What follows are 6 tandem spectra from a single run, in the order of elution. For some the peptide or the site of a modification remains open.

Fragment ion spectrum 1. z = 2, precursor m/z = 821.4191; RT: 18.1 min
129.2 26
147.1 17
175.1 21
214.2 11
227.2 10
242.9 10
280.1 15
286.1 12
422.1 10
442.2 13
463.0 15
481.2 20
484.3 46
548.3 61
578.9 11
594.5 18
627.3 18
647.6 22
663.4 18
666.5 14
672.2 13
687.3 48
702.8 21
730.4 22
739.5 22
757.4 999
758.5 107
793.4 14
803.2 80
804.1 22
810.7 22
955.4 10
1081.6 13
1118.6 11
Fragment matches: 175.1 y1+ +R | 757.4 y6+ | 758.5 y6+ M+1
Best candidate: ERFPLNQVPEEQR
How sure: 0.35
Alternatives: KTDPSASVQRANPDR 0.15
More than one sequence is compatible with the scan.
Precursor neutral mass: 1640.824 Da

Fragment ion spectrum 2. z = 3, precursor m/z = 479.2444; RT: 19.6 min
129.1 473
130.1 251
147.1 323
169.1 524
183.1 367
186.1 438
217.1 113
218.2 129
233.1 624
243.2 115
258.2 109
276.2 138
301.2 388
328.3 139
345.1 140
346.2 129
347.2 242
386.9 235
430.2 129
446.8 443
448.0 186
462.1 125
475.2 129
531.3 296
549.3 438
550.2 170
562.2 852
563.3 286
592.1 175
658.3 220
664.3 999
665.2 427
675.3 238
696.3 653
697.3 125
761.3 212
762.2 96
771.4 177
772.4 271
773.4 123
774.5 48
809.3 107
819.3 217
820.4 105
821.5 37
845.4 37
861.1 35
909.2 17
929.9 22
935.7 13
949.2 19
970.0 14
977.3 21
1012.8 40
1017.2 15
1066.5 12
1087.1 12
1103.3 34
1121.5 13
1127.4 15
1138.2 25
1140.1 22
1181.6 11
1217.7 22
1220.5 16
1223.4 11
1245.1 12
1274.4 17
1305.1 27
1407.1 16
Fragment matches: 147.1 y1+ +K | 218.2 y2+ +A | 346.2 y3+ +Q | 475.2 y4+ +E | 562.2 y5+ +S | 675.3 y6+ +I | 772.4 y7+ +P | 386.9 y7++ | 549.3 b5+ | 664.3 b6+ +D | 761.3 b7+ +P | 328.3 y3-H2O+ | 658.3 y6-NH3+ | 430.2 b4-H2O+ | 531.3 b5-H2O+ | 186.1 a2+ | 129.1 a1+ or y1-H2O+ | 550.2 b5+ M+1 | 563.3 y5+ M+1 | 665.2 b6+ M+1 | 762.2 b7+ M+1 | 773.4 y7+ M+1
Best candidate: RGFSTDPISEQAK
How sure: 0.99
Calculated monoisotopic mass: 1434.7103 Da
Precursor mass error: +0.7 ppm
Precursor neutral mass: 1434.711 Da

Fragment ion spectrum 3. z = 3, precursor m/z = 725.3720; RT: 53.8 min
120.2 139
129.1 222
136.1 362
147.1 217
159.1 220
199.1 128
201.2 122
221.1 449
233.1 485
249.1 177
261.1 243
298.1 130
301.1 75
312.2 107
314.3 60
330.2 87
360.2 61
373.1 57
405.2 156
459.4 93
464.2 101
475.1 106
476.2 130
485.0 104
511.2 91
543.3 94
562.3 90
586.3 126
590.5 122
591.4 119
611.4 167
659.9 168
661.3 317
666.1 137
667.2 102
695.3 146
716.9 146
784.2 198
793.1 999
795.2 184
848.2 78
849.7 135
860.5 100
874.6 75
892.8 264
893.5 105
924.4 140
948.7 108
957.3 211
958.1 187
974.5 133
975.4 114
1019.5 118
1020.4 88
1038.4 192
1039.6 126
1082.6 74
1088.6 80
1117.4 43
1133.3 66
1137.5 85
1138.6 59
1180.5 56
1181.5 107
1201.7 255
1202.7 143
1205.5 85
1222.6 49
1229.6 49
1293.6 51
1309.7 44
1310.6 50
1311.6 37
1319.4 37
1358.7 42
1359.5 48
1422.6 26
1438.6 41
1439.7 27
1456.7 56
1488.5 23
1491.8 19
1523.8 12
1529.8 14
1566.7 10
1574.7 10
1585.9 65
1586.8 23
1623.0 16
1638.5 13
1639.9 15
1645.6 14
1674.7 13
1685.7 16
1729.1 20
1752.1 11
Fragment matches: 147.1 y1+ +K | 405.2 y3+ +EE | 476.2 y4+ +A | 1229.6 y10+ | 1358.7 y11+ +E | 793.1 y13++ +PE | 892.8 y15++ +SL | 957.3 y16++ +E | 261.1 b2+ +FL | 666.1 b11++ | 1585.9 b13+ +RV | 129.1 y1-H2O+ | 1082.6 y9-H2O+ | 948.7 y16-H2O++ | 233.1 a2+ | 562.3 a5+ | 849.7 y14++ or b14++ | 120.2 imm(F) | 1586.8 b13+ M+1
Best candidate: FLESLPEEEQQRVLAEEK
How sure: 0.99
Calculated monoisotopic mass: 2173.0903 Da
Precursor mass error: +1.8 ppm
Precursor neutral mass: 2173.094 Da

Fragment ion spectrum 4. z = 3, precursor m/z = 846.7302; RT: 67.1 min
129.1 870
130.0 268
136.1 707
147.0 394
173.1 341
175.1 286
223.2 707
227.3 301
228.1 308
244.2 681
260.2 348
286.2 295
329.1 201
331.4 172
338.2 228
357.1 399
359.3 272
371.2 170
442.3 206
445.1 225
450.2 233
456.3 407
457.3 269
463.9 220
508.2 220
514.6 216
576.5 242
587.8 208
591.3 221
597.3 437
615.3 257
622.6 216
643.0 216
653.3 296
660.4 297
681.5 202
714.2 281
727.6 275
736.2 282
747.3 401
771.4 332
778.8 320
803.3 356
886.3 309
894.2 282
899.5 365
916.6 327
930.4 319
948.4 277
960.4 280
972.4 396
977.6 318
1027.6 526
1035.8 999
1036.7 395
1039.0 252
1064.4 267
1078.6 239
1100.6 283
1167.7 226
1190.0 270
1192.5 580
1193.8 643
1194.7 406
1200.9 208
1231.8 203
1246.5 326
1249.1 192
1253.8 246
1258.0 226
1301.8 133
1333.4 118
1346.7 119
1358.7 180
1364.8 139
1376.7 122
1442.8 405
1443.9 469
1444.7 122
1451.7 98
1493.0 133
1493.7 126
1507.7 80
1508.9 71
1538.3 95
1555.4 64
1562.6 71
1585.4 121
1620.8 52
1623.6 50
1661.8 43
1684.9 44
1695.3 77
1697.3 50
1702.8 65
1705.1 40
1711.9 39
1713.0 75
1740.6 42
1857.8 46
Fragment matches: 147.0 y1+ +K | 260.2 y2+ +L | 359.3 y3+ +V | 456.3 y4+ +P | 803.3 y7+ +SME | 1192.5 y10+ +PEY | 1364.8 y12+ +AT | 228.1 b4++ | 899.5 b8+ | 450.2 b8++ | 1027.6 b9+ +Q | 514.6 b9++ | 587.8 b10++ +F | 1443.9 b13+ +ATP | 977.6 b17++ | 129.1 y1-H2O+ | 948.4 y8-H2O+ | 1493.7 y13-H2O+ | 1346.7 b12+ or y12-H2O+ | 136.1 imm(Y) | 1444.7 b13+ M+1
Best candidate: EHSTDVTEQFATPEYSMEPVLK
How sure: 0.99
Calculated monoisotopic mass: 2537.1632 Da
Precursor mass error: +2.2 ppm
Precursor neutral mass: 2537.169 Da

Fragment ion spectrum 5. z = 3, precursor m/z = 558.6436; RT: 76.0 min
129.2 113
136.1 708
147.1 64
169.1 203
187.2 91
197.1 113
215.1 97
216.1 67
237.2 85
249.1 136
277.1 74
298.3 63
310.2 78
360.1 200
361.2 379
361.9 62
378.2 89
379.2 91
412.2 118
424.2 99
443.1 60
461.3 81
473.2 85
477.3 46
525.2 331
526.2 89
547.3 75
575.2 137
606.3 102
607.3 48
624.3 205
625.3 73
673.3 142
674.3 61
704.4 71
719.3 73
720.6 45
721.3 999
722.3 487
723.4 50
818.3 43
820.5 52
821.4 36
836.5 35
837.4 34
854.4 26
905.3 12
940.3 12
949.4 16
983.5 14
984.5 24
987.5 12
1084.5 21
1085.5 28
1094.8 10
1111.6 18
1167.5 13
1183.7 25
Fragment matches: 147.1 y1+ +K | 310.2 y2+ +Y | 424.2 y3+ +N | 525.2 y4+ +T | 624.3 y5+ +V | 721.3 y6+ +P | 361.2 y6++ | 820.5 y7+ +V | 983.5 y8+ +Y | 1084.5 y9+ +T | 1183.7 y10+ +V | 277.1 b2+ +LY | 378.2 b3+ +T | 854.4 b7+ | 477.3 b8++ +V | 575.2 b10++ +PV | 606.3 y5-H2O+ | 704.4 y6-NH3+ | 360.1 b3-H2O+ | 473.2 b4-H2O+ | 673.3 b6-H2O+ | 836.5 b7-H2O+ | 249.1 a2+ | 136.1 imm(Y) | 526.2 y4+ M+1 | 625.3 y5+ M+1 | 674.3 b6-H2O+ M+1 | 722.3 y6+ M+1 | 821.4 y7+ M+1
Best candidate: LYTLVTYVPVTNYK
How sure: 0.99
Calculated monoisotopic mass: 1672.9076 Da
Precursor mass error: +0.8 ppm
Precursor neutral mass: 1672.909 Da

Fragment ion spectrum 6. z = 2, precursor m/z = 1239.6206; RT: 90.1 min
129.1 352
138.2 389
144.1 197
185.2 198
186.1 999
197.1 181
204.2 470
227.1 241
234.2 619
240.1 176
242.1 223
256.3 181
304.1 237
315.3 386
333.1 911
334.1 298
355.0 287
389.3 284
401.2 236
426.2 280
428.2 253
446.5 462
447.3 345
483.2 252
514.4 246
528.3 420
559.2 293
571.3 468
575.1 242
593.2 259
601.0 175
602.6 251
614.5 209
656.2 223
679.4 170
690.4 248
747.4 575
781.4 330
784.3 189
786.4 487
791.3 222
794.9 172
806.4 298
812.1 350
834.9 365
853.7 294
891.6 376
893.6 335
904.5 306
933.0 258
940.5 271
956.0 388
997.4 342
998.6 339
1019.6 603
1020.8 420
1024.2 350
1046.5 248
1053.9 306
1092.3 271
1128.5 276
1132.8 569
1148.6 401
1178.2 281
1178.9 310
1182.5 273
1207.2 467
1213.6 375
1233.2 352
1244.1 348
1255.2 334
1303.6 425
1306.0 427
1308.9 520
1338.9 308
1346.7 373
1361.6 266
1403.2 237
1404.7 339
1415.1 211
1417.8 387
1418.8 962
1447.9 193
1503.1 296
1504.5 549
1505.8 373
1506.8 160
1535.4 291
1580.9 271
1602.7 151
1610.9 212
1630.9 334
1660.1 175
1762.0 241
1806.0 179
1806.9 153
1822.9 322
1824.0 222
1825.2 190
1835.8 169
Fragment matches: 234.2 y2+ +SK | 333.1 y3+ +V | 446.5 y4+ +I | 559.2 y5+ +L | 690.4 y6+ +M | 747.4 y7+ +G | 891.6 y9+ +SG | 1019.6 y10+ +Q | 1132.8 y11+ +L | 1417.8 y14+ +GDL | 1504.5 y15+ +S | 1822.9 y18+ +GNF | 186.1 b2+ +AN | 528.3 b6+ | 656.2 b7+ +Q | 1346.7 b14+ | 129.1 y1-H2O+ | 428.2 y4-H2O+ | 614.5 y12-H2O++ | 240.1 b3-NH3+ | 355.0 b4-NH3+ | 401.2 a5+ | 1824.0 y18+ M+1
Best candidate: ANADGVQGNFSGDLLQSGGMLIVSK
How sure: 0.99
Calculated monoisotopic mass: 2477.2220 Da
Precursor mass error: +1.9 ppm
Precursor neutral mass: 2477.227 Da

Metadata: Sample from Xenopus laevis. Conditions of this sample: material: egg extract; extract: biotinylated H3.3 N-terminal tail peptide pull-down, streptavidin beads. Digestion: trypsin. Run on Orbitrap Fusion, fragmented with HCD. Fragment m/z values are accurate only to about 0.5.